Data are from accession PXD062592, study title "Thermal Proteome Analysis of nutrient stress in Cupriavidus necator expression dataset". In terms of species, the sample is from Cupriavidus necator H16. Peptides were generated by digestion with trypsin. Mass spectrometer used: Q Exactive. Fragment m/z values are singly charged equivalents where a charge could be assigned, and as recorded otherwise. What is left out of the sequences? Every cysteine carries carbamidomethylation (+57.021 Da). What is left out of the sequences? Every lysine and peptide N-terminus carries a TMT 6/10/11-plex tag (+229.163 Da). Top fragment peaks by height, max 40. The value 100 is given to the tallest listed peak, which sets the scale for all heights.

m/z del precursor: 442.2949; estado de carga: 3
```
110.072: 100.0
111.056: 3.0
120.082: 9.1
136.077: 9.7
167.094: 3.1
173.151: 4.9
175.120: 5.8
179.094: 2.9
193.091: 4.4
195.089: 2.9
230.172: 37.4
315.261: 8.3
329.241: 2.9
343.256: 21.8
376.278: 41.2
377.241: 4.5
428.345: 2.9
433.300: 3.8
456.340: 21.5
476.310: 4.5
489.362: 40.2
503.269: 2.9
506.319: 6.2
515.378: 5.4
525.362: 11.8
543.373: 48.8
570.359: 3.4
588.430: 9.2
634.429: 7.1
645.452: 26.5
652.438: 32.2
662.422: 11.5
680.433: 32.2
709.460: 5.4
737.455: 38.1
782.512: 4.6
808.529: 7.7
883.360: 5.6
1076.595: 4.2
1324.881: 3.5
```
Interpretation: LLSHGVLK (very high, 99%)
Mods: only the fixed ones; Theoretical neutral mass: 1323.8644 Da; Matched intensity: 85%; Observed mass: 1323.863 Da; Cleavage: one end was not made by the enzyme; Order taken from the database: none
Ions assigned: 110.072 [immonium H], 167.094 [internal-HG-CO], 195.089 [internal-HG], 230.172 [cleaved tag], 315.261 [a_1], 343.256 [b_1], 376.278 [y_1], 428.345 [a_2], 456.340 [b_2], 489.362 [y_2], 515.378 [a_3], 525.362 [b_3-H2O], 543.373 [b_3], 588.430 [y_3], 645.452 [y_4], 652.438 [a_4], 662.422 [b_4-H2O], 680.433 [b_4], 709.460 [a_5], 737.455 [b_5], 782.512 [y_5], 1324.881 [parent]